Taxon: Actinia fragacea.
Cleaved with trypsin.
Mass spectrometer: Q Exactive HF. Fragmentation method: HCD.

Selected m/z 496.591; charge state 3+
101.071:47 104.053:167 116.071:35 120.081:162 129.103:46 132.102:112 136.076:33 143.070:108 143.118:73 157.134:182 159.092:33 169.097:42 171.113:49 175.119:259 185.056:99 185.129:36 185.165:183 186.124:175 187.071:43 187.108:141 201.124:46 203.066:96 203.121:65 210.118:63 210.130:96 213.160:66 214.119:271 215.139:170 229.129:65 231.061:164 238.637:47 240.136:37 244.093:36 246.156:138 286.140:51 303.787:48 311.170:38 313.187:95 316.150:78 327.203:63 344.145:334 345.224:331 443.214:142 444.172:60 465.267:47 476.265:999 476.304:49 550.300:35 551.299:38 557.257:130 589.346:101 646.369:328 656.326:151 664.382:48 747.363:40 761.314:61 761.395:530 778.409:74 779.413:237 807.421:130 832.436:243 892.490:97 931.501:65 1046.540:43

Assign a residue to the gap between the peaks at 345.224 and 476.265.
Subtraction gives 131.041, which matches the residue mass of methionine (M) (131.040).

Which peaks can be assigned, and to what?
104.053 immonium M, 143.118 int. VA-CO, 171.113 int. VA, 175.119 y1, 185.165 int. IV-CO, 186.124 int. VN-CO, 187.071 int. AD, 203.066 a2, 213.160 int. IV, 214.119 int. VN, 229.129 y2-NH3, 231.061 b2, 238.637 y4 2+, 244.093 int. ADG, 246.156 y2, 286.140 int. VAD, 313.187 int. VNV, 316.150 a3, 327.203 int. IVN, 344.145 b3, 345.224 y3, 443.214 b4, 476.265 y4, 557.257 b5, 589.346 y5, 646.369 y6, 656.326 b6, 761.395 y7, 832.436 y8, 931.501 y9

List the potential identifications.
DDIVNVADGIMVAR
Assignment confidence: near certain

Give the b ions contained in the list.
b2, b3, b4, b5 and b6.

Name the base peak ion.
Identity of m/z 476.265: y4 - the last 4 residues (MVAR), charge 1+.

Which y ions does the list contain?
y1, y2, y3, y4, y5, y6, y7, y8 and y9.

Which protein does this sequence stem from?
Pyruvate kinase (LOC116300021, A0A6P8I9C5, Actinia tenebrosa), residues 279 to 292.